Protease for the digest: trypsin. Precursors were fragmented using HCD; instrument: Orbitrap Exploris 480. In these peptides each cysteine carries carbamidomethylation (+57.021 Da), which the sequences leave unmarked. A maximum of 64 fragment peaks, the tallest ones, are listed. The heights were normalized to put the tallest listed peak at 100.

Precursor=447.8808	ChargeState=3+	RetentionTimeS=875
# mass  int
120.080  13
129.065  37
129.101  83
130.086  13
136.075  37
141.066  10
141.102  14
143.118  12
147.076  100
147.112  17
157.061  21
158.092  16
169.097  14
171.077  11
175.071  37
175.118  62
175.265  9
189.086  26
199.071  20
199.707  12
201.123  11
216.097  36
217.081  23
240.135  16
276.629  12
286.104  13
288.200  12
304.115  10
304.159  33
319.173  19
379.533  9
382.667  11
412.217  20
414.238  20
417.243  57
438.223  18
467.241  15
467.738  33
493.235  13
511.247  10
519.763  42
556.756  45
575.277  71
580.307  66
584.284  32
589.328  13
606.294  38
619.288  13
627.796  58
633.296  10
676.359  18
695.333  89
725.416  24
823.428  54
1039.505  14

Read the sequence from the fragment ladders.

Precursor m/z 447.8808 at 3+ works out to 1340.621 Da neutral mass.

y ions, from the C-terminus, starting at water plus a proton (19.018):
y1 175.118: +156.100 = R
y2 304.159: +129.041 = E
y3 417.243: +113.084 = L/I
y4 580.307: +163.064 = Y
y5 695.333: +115.026 = D
y6 823.428: +128.095 = K
End of the y ladder to MH+: 518.20 = unidentified residues

b fragments, read from the N-terminus, starting with one proton (1.007):
b2 175.071: +174.064 = a gap consistent with S + S
b3 304.115: +129.044 = E

Given the precursor mass, the b ion at 304.115 and the y ion at 823.428 break bonds that are 215.09 apart: a gap that could be N + T, or Q + S

Result: (174.064 Da)E(215.09 Da)KDYLER, incomplete where a mass is shown. Read L as L or I.

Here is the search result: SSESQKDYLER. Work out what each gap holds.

174.064: SS, 174.064 by calculation
215.09: SQ, 215.091 by calculation
Peptide mass: 1340.621 Da (calculated).

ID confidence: 0.99
Ion assignments: Y immonium 136.075 | a2 147.076 | b2-H2O 157.061 | y1-NH3 158.092 | b2 175.071 | y1 175.118 | SE-CO internal 189.086 | SE-H2O internal 199.071 | SQ internal 216.097 | SE internal 217.081 | b3-H2O 286.104 | b3 304.115 | y2 304.159 | y6(2+) 412.217 | y3 417.243 | y7-H2O(2+) 467.241 | y7-NH3(2+) 467.738 | y8-NH3(2+) 511.247 | y8(2+) 519.763 | y9-H2O(2+) 575.277 | y4 580.307 | y9(2+) 584.284 | y10-NH3(2+) 619.288 | y10(2+) 627.796 | y5 695.333 | y6 823.428